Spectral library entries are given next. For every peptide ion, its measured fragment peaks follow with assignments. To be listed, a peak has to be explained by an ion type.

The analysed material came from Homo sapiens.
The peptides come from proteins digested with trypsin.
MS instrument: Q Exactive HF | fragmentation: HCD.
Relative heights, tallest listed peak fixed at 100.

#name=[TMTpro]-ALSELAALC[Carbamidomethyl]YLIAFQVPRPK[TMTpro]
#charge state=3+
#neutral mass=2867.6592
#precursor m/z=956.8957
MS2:
1. 1797.025: 36 y12+ M+1
2. 1796.023: 17 y12+
3. 1473.932: 30 y10+ M+1
4. 1472.930: 19 y10+
5. 1360.849: 61 y9+ M+1
6. 1359.847: 56 y9+
7. 1246.762: 100 y8+
8. 1233.690: 11 b9+
9. 1175.724: 64 y7+
10. 1073.655: 36 b8+
11. 1028.656: 32 y6+
12. 960.570: 89 b7+
13. 900.597: 31 y5+
14. 889.533: 68 b6+
15. 818.496: 61 b5+
16. 801.528: 78 y4+
17. 784.502: 25 y4-NH3+
18. 705.411: 76 b4+
19. 680.430: 19 y9++
20. 576.368: 25 b3+
21. 548.373: 32 y2+
22. 489.336: 46 b2+
23. 451.322: 19 y1+
24. 437.185: 23 int LC[Carbamidomethyl]Y
25. 401.267: 10 y4++
26. 376.252: 73 b1+
27. 348.257: 16 a1+
28. 345.160: 10 int ALC[Carbamidomethyl]
29. 324.102: 13 int C[Carbamidomethyl]Y
30. 305.215: 24 intact tag
31. 296.108: 9 int C[Carbamidomethyl]Y-CO
32. 136.076: 38 imm. Y
END
Confidence: near certain, 99%